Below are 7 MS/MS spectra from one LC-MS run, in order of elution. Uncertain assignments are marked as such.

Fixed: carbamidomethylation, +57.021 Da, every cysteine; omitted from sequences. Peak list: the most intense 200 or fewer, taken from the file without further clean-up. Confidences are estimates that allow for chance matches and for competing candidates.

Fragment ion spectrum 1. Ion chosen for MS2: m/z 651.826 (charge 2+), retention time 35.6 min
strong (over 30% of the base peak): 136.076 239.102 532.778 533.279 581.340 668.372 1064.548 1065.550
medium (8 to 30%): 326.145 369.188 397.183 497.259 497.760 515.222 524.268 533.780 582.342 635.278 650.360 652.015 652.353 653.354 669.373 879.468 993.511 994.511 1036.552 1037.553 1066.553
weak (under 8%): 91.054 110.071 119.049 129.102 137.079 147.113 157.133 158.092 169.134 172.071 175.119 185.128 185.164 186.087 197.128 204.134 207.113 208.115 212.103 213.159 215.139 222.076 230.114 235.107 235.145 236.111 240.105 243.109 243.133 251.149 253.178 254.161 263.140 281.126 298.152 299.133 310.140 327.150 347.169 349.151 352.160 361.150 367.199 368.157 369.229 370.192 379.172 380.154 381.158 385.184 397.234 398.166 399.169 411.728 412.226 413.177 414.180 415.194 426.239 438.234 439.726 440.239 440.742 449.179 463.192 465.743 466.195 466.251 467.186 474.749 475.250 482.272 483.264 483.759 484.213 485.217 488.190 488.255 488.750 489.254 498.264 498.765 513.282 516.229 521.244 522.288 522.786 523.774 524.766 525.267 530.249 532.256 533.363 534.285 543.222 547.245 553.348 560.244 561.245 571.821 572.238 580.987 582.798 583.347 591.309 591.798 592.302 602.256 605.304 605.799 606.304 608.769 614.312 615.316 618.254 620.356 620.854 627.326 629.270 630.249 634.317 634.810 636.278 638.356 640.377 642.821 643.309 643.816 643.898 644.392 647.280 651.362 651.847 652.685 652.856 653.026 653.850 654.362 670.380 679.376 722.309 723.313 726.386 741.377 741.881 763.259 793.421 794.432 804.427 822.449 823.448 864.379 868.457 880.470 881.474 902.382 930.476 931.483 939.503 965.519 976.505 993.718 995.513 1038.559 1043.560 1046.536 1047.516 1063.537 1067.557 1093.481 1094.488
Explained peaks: 136.076 imm(Y), 532.778 b(11)++, 1064.548 b(11), 668.372 b(6), 239.102 y(2), 533.279 b(11)++ 13C, 1065.550 b(11) 13C, 581.340 b(5), 497.259 b(10)++, 326.145 int PGGN, 993.511 b(10), 669.373 b(6) 13C, 1036.552 a(11), 497.760 b(10)++ 13C, 533.780 b(11)++ 13C2, 635.278 y(7), 879.468 b(9), 397.183 int PGGNA, 1066.553 b(11) 13C2, 582.342 b(5) 13C, 994.511 b(10) 13C, 1037.553 a(11) 13C, 524.268 b(11)-NH3++, 369.188 b(3), 137.079 imm(Y) 13C, 482.272 b(4), 235.107 int AY, 240.105 y(2) 13C, 722.309 y(8), 207.113 int AY-CO, 523.774 b(11)-H2O++, 880.470 b(9) 13C, 524.766 b(11)-NH3++ 13C, 636.278 y(7) 13C, 822.449 b(8), 488.750 b(10)-NH3++, 254.161 b(2), 670.380 b(6) 13C2, 185.164 int IV-CO, 643.309 precursor-NH3++, 327.150 int PGGN 13C, 823.448 b(8) 13C, 1047.516 b(11)-NH3, 1067.557 b(11) 13C3, 605.799 b(12)-NH3++, 498.264 b(10)++ 13C2, 1038.559 a(11) 13C2, 310.140 y(3), 723.313 y(8) 13C, 534.285 b(11)++ 13C3, 618.254 y(7)-NH3, 643.816 precursor-NH3++ 13C, 995.513 b(10) 13C2, 560.244 int PGGNAY, 370.192 b(3) 13C, 411.728 b(8)++, 614.312 b(12)++, 489.254 b(10)-NH3++ 13C, 553.348 a(5), 440.239 b(9)++, 213.159 int IV, 488.255 b(10)-H2O++, 965.519 a(10), 642.821 precursor-H2O++, 172.071 int GN, 605.304 b(12)-H2O++, 881.474 b(9) 13C2, 583.347 b(5) 13C2, 640.377 a(6), 243.109 int GNA, 158.092 int NA-CO, 212.103 int PGG, 1046.536 b(11)-H2O, 349.151 int NAY, 352.160 b(3)-NH3, 440.742 b(9)++ 13C, 606.304 b(12)-NH3++ 13C, 525.267 b(11)-NH3++ 13C2, 186.087 int NA, 561.245 int PGGNAY 13C, 208.115 int AY-CO 13C, 299.133 int SPGG, 412.226 b(8)++ 13C, 236.111 int AY 13C, 498.765 b(10)++ 13C3
Candidate sequences:
  RPDIVSPGGNAYG, very high
Bonds covered: 10 of 12 | Termini: one end was not made by the enzyme

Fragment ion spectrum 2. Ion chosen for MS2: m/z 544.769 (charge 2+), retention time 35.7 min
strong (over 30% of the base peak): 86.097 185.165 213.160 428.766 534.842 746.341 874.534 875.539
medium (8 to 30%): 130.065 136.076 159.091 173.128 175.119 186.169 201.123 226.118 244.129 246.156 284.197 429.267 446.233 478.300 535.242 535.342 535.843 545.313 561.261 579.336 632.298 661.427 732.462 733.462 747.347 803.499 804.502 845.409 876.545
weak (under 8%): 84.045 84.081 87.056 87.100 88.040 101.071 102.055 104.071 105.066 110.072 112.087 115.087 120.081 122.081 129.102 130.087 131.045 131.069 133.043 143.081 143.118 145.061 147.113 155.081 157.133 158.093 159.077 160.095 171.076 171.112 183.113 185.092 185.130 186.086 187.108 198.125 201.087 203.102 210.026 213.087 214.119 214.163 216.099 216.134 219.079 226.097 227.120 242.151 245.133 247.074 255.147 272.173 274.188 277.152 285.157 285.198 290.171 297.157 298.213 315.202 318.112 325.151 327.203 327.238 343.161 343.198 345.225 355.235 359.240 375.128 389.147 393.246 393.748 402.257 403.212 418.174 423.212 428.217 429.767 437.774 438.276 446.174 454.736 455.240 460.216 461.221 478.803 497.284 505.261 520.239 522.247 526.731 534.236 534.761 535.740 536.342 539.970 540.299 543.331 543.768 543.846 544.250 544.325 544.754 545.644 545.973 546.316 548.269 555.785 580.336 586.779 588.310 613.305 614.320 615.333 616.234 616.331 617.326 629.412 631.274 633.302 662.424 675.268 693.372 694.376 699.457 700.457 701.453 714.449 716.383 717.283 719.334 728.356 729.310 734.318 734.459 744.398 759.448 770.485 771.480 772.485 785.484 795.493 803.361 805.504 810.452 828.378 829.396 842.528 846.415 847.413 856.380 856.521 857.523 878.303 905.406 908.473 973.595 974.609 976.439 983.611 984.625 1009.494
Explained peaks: 86.097 imm(L/I), 746.341 y(7), 226.118 b(2)-H2O, 244.129 b(2), 175.119 y(1), 845.409 y(8), 632.298 y(6), 747.347 y(7) 13C, 246.156 y(2), 446.233 y(4), 561.261 y(5), 846.415 y(8) 13C, 343.198 b(3), 729.310 y(7)-NH3, 87.100 imm(L/I) 13C, 828.378 y(8)-NH3, 633.302 y(6) 13C, 84.045 imm(E-H2O), 327.203 int IVN, 102.055 imm(E), 227.120 b(2)-H2O 13C, 131.045 b(1), 88.040 imm(D), 216.134 a(2), 87.056 imm(N), 245.133 b(2) 13C, 315.202 a(3), 112.087 imm(R-NH3), 285.157 int VNA, 423.212 y(8)++, 847.413 y(8) 13C2, 158.093 y(1)-NH3
Candidate sequences:
  (carb)-SIVNADAEAR, high
Bonds covered: 8 of 9

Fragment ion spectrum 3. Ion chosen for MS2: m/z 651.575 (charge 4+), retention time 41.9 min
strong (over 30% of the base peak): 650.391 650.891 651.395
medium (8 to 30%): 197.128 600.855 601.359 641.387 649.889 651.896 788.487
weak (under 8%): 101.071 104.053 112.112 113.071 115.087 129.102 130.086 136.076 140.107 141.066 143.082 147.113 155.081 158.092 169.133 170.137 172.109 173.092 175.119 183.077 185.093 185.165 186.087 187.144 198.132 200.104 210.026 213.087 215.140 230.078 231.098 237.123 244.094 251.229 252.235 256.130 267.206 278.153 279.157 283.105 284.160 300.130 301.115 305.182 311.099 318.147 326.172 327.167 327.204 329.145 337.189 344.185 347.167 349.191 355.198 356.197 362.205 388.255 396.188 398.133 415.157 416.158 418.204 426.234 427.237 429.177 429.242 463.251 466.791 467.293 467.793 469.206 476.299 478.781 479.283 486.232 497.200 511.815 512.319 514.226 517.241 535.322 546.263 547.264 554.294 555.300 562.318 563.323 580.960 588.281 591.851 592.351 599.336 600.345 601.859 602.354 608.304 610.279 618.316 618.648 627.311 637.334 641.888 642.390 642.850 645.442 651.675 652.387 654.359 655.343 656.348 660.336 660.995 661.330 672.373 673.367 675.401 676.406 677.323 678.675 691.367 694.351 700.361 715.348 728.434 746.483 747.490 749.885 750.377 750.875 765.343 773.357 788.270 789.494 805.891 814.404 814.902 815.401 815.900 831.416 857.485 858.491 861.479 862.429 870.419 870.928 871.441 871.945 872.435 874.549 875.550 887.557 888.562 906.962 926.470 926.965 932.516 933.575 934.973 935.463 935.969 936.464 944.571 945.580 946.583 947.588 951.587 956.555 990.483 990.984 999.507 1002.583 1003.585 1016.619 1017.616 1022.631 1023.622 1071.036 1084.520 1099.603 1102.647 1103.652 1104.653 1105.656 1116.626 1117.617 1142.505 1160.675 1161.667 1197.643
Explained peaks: 147.113 y(1), 129.102 y(1)-H2O, 136.076 imm(Y), 814.902 y(14)++, 935.463 y(17)++, 871.441 y(15)++, 815.401 y(14)++ 13C, 935.969 y(17)++ 13C, 101.071 a(1), 600.345 y(5), 871.945 y(15)++ 13C, 750.377 y(13)++, 906.962 y(16)++, 130.086 y(1)-NH3, 936.464 y(17)++ 13C2, 200.104 b(2), 750.875 y(13)++ 13C, 728.434 y(6), 815.900 y(14)++ 13C2, 999.507 y(18)++, 517.241 b(5)-H2O, 926.965 y(17)-NH3++, 990.984 y(18)-NH3++, 805.891 y(14)-H2O++, 588.281 b(6)-H2O, 183.077 b(2)-NH3, 773.357 b(8)-H2O, 388.255 y(3), 172.109 a(2), 990.483 y(18)-H2O++, 926.470 y(17)-H2O++, 862.429 y(15)-H2O++
Candidate sequences:
  QAYTAAQGALEEANRGEDKPN(deam)QLK, moderate
  QAYTAAQGALEEANRGEDKPNQ(deam)LK, very low
Localization is not certain.

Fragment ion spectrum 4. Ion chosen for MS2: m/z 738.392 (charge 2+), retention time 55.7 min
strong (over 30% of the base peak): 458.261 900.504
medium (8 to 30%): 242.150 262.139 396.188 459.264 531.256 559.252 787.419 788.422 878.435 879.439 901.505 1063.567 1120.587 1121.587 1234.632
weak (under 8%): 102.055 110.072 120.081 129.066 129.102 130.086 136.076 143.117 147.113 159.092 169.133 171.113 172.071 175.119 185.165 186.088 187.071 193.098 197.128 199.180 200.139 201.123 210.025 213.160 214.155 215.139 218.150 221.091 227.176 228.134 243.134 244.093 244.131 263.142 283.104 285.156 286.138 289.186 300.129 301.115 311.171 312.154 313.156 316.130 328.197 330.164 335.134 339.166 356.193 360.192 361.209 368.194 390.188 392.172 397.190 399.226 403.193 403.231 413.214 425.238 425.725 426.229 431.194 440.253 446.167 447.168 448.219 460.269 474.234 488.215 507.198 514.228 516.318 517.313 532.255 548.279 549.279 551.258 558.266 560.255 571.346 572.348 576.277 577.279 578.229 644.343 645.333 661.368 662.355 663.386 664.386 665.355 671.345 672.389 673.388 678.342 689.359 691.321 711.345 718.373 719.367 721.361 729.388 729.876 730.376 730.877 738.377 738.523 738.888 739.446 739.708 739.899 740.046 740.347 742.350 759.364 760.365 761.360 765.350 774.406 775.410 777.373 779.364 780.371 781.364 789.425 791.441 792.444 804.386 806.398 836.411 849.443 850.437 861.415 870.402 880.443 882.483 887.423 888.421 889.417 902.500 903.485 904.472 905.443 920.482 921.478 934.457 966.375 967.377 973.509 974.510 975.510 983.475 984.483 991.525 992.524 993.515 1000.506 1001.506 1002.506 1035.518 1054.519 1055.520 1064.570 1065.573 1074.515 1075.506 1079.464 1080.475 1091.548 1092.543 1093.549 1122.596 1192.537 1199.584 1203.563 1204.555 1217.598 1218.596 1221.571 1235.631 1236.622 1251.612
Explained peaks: 458.261 y(4), 900.504 y(8), 787.419 y(7), 459.264 y(4) 13C, 1120.587 y(10), 262.139 y(2), 901.505 y(8) 13C, 1121.587 y(10) 13C, 788.422 y(7) 13C, 242.150 b(3), 559.252 b(6)-NH3, 396.188 b(5)-NH3, 1063.567 y(9), 1234.632 y(11), 136.076 imm(Y), 571.346 y(5), 228.134 int LN, 147.113 y(1), 312.154 int PVD, 335.134 int NGY, 1235.631 y(11) 13C, 672.389 y(6), 1064.570 y(9) 13C, 356.193 b(4), 729.876 precursor-NH3++, 285.156 int GLN, 902.500 y(8) 13C2, 730.376 precursor-NH3++ 13C, 197.128 int PV, 548.279 a(6), 1122.596 y(10) 13C2, 460.269 y(4) 13C2, 440.253 y(4)-H2O, 129.102 y(1)-H2O, 172.071 int NG, 130.086 y(1)-NH3, 576.277 b(6), 339.166 b(4)-NH3, 1000.506 b(10)-H2O, 330.164 int IDT, 558.266 b(6)-H2O, 413.214 b(5), 789.425 y(7) 13C2, 729.388 precursor-H2O++, 572.348 y(5) 13C, 560.255 b(6)-NH3 13C, 221.091 int GY, 887.423 b(9)-H2O, 1001.506 b(10)-H2O 13C, 448.219 int LNGY, 1217.598 y(11)-NH3, 1065.573 y(9) 13C2, 361.209 y(3), 673.388 y(6) 13C, 171.113 int GL, 129.066 b(2), 665.355 y(12)-H2O++, 169.133 int PV-CO, 263.142 y(2) 13C, 730.877 precursor-NH3++ 13C2, 193.098 int GY-CO, 244.131 y(2)-H2O, 905.443 b(9), 689.359 b(7), 328.197 a(4), 397.190 b(5)-NH3 13C, 1218.596 y(11)-NH3 13C, 215.139 int TI, 143.117 int GL-CO, 671.345 b(7)-H2O, 577.279 b(6) 13C, 313.156 int PVD 13C, 661.368 a(7), 804.386 b(8), 549.279 a(6) 13C, 214.155 a(3), 425.238 int IPVD, 1002.506 b(10)-H2O 13C2, 200.139 int LN-CO
Candidate sequences:
  AGLNGYIDTIPVDK, very high
Bonds covered: 12 of 13 | Termini: one end was not made by the enzyme

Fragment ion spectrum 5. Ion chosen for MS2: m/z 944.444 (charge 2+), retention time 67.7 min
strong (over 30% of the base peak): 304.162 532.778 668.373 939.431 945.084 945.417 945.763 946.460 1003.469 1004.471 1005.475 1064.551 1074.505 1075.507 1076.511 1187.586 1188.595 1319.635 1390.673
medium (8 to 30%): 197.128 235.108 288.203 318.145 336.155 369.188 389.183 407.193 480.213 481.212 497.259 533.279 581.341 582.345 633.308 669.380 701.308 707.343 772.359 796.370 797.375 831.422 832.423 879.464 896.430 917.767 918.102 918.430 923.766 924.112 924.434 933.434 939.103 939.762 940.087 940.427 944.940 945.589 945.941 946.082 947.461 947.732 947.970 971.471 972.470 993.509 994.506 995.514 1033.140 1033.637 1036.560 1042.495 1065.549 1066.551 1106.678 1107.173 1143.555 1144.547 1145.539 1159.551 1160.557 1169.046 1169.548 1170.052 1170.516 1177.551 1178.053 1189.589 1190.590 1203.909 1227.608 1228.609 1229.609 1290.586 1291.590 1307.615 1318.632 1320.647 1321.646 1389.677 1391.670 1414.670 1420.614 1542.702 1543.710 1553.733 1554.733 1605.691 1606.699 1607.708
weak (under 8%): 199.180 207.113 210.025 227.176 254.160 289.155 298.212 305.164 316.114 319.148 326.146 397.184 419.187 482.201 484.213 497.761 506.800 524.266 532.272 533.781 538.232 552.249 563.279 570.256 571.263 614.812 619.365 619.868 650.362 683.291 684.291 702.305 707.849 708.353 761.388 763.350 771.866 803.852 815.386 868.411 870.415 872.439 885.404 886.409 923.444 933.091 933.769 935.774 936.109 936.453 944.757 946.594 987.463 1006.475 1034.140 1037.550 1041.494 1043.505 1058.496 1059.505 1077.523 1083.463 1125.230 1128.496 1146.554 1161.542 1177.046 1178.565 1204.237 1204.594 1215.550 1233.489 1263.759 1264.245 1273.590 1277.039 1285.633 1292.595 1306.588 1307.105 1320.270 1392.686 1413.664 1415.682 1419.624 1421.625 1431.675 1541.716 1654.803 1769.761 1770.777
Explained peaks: 1004.471 y(9) 13C, 1075.507 y(10) 13C, 1003.469 y(9), 1074.505 y(10), 1076.511 y(10) 13C2, 1187.586 y(11), 304.162 y(2), 1005.475 y(9) 13C2, 1318.632 y(12), 318.145 b(3)-H2O, 336.155 b(3), 235.108 b(2), 407.193 int ATYA, 831.422 y(7), 924.434 b(9)-H2O, 832.423 y(7) 13C, 1389.677 y(13), 797.375 b(7)-H2O 13C, 796.370 b(7)-H2O, 552.249 b(5)-H2O, 1077.523 y(10) 13C3, 1006.475 y(9) 13C3, 419.187 y(3), 532.272 y(4), 207.113 a(2), 683.291 b(6)-H2O, 305.164 y(2) 13C, 1128.496 b(11), 570.256 b(5), 319.148 b(3)-H2O 13C
Candidate sequences:
  YATYAMLAGDAS(fo)ILDER, high
Bonds covered: 12 of 16

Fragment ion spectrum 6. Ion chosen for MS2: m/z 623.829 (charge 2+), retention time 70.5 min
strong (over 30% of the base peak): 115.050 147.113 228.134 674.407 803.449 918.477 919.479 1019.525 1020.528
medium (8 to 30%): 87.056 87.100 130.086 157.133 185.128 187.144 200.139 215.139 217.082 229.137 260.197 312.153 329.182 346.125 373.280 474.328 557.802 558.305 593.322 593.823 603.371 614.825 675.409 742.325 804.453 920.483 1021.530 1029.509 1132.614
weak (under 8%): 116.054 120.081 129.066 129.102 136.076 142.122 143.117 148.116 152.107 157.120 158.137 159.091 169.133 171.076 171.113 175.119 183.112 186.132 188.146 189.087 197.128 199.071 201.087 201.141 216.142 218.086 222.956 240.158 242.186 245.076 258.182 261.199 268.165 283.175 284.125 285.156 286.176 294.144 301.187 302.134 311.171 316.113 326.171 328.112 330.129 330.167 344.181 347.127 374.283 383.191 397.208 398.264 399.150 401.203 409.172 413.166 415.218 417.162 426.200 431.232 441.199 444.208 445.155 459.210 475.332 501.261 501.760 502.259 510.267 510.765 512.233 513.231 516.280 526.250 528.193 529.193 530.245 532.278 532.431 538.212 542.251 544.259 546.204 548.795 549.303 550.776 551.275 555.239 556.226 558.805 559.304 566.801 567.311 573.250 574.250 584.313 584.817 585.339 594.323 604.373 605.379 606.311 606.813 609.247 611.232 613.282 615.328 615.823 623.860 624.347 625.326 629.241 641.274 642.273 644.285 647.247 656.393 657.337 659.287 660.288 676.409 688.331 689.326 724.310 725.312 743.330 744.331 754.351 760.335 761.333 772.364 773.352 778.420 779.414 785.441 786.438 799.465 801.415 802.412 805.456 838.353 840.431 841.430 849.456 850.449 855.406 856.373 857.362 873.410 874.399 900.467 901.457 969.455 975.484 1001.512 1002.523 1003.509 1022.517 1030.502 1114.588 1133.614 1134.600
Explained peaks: 1019.525 y(9), 228.134 b(2), 918.477 y(8), 1020.528 y(9) 13C, 115.050 b(1), 803.449 y(7), 674.407 y(6), 919.479 y(8) 13C, 147.113 y(1), 474.328 y(4), 200.139 a(2), 260.197 y(2), 603.371 y(5), 557.802 y(10)-H2O++, 804.453 y(7) 13C, 329.182 b(3), 1021.530 y(9) 13C2, 215.139 int LT, 217.082 int TD, 675.409 y(6) 13C, 558.305 y(10)-H2O++ 13C, 87.056 a(1), 187.144 int LT-CO, 373.280 y(3), 1132.614 y(10), 130.086 y(1)-NH3, 920.483 y(8) 13C2, 614.825 precursor-H2O++, 346.125 int TDE, 229.137 b(2) 13C, 312.153 int LTD-H2O, 1001.512 y(9)-H2O, 1133.614 y(10) 13C, 475.332 y(4) 13C, 129.102 y(1)-H2O, 311.171 b(3)-H2O, 501.261 y(9)-H2O++, 573.250 b(5), 604.373 y(5) 13C, 785.441 y(7)-H2O, 615.328 precursor-H2O++ 13C, 245.076 int DE, 805.456 y(7) 13C2, 330.167 int LTD, 510.267 y(9)++, 459.210 int LTDE, 900.467 y(8)-H2O, 426.200 b(4)-H2O, 316.113 int DEA, 1002.523 y(9)-H2O 13C, 856.373 b(8)-H2O, 417.162 int TDEA, 189.087 int TD-CO, 558.805 y(10)-H2O++ 13C2, 301.187 a(3), 786.438 y(7)-H2O 13C, 444.208 b(4), 901.457 y(8)-NH3, 199.071 int TD-H2O, 197.128 int LT-H2O, 302.134 int AET, 201.087 int EA, 501.760 y(9)-H2O++ 13C, 1114.588 y(10)-H2O, 328.112 int TDE-H2O, 242.186 y(2)-H2O, 374.283 y(3) 13C, 574.250 b(5) 13C, 415.218 int AETL, 445.155 int DEAE, 261.199 y(2) 13C, 201.141 a(2) 13C, 330.129 int EAE, 216.142 int LT 13C, 148.116 y(1) 13C, 284.125 int AET-H2O, 676.409 y(6) 13C2, 644.285 b(6), 218.086 int TD 13C, 559.304 y(10)-H2O++ 13C3, 188.146 int LT-CO 13C, 510.765 y(9)++ 13C, 344.181 int ETL, 116.054 b(1) 13C, 555.239 b(5)-H2O, 969.455 b(9)-H2O, 502.259 y(9)-H2O++ 13C2, 605.379 y(5) 13C2, 347.127 int TDE 13C, 326.171 int ETL-H2O, 656.393 y(6)-H2O
Candidate sequences:
  (carb)-ALTDEAETLLK, high
Bonds covered: 10 of 10

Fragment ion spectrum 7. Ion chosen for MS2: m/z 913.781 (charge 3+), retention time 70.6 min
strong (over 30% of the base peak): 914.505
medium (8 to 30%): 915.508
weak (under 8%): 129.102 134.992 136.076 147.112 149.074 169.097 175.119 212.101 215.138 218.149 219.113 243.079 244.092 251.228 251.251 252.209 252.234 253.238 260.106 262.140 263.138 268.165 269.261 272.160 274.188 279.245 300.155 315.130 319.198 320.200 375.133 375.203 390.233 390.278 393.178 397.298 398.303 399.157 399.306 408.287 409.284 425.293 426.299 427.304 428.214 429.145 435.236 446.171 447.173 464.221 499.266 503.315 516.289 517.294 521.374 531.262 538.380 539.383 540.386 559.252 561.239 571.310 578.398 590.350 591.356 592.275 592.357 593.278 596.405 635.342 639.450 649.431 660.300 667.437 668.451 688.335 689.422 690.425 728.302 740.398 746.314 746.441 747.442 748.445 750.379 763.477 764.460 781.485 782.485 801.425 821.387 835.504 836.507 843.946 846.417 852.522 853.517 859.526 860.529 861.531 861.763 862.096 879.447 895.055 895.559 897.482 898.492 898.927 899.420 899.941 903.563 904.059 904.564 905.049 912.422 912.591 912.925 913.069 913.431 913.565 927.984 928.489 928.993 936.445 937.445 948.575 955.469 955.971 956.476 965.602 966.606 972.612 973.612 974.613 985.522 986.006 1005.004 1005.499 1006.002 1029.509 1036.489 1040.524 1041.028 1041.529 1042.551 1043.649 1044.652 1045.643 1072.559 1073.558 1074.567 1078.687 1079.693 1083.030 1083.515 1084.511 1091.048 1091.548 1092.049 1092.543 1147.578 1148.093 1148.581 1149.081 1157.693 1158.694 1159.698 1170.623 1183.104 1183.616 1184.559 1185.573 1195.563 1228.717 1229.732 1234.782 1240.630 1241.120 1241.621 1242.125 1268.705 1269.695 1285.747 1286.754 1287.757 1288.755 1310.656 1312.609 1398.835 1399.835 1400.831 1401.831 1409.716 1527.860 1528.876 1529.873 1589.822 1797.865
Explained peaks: 1091.048 y(21)++, 1091.548 y(21)++ 13C, 1092.049 y(21)++ 13C2, 446.171 b(4), 375.133 b(3), 1041.028 y(20)++ 13C, 260.106 b(2), 955.469 y(18)++, 955.971 y(18)++ 13C, 592.275 y(6), 1005.499 y(19)++ 13C, 1240.630 y(24)++, 1005.004 y(19)++, 1147.578 y(22)++, 1040.524 y(20)++, 136.076 imm(Y), 1092.543 y(21)++ 13C3, 1183.616 y(23)++ 13C, 898.927 y(17)++, 1006.002 y(19)++ 13C2, 956.476 y(18)++ 13C2, 1041.529 y(20)++ 13C2, 147.112 y(1), 1183.104 y(23)++, 593.278 y(6) 13C, 243.079 b(2)-NH3, 262.140 y(2), 429.145 b(4)-NH3, 1312.609 b(13)-H2O, 464.221 y(4), 531.262 a(5), 1409.716 y(13), 559.252 b(5), 129.102 y(1)-H2O, 393.178 y(3), 660.300 b(6), 447.173 b(4) 13C, 1310.656 y(12)
Candidate sequences:
  MQDAITAVINSADVQGKYLD(me)GAAMDK, low
  MQDAITAVINSADVQGK(me)YLDGAAMDK, very low
  MQDAITAVINSAD(me)VQGKYLDGAAMDK, very low
Localization is not certain.

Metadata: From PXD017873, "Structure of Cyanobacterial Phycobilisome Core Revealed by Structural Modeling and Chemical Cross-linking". Sample source (organism): Synechocystis sp. PCC 6803 substr. GT-S. Conditions of this sample: treatment: BS3 chemical cross-linking. The protease used was trypsin. Run on Q Exactive HF.